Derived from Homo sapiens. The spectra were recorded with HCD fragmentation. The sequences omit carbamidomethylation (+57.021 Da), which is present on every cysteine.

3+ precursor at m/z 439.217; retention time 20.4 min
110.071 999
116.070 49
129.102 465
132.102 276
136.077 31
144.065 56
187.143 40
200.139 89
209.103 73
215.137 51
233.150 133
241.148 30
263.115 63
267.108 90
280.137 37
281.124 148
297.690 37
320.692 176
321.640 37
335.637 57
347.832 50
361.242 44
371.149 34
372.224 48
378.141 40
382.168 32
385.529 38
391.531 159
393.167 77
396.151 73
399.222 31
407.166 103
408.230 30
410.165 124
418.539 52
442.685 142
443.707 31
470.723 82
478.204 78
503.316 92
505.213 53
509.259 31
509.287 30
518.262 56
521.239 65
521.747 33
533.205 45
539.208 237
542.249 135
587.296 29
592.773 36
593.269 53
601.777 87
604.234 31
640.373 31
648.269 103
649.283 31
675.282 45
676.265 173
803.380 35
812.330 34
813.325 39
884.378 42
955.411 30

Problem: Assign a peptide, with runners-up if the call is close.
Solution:
1) [Acetyl]-THEEHHAAKTL | very high, 99%

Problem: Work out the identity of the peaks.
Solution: 110.071: Imm-H, 116.070: a1, 132.102: y1, 144.065: b1, 200.139: AK internal, 209.103: HA internal, 215.137: y2-H2O, 233.150: y2, 263.115: b2-H2O, 267.108: HE internal, 280.137: HAA internal, 281.124: b2, 320.692: y6++, 361.242: y3, 372.224: AAKT internal, 378.141: HEE-H2O internal, 382.168: a3, 391.531: y10+++, 396.151: HEE internal, 407.166: b6++, 410.165: b3, 442.685: b7++, 478.204: b8++, 503.316: y5, 509.259: y9-H2O++, 518.262: y9++, 533.205: HEEH internal, 539.208: b4, 542.249: b9++, 592.773: b10++, 593.269: b10++ M+1, 640.373: y6, 648.269: a5, 676.265: b5, 813.325: b6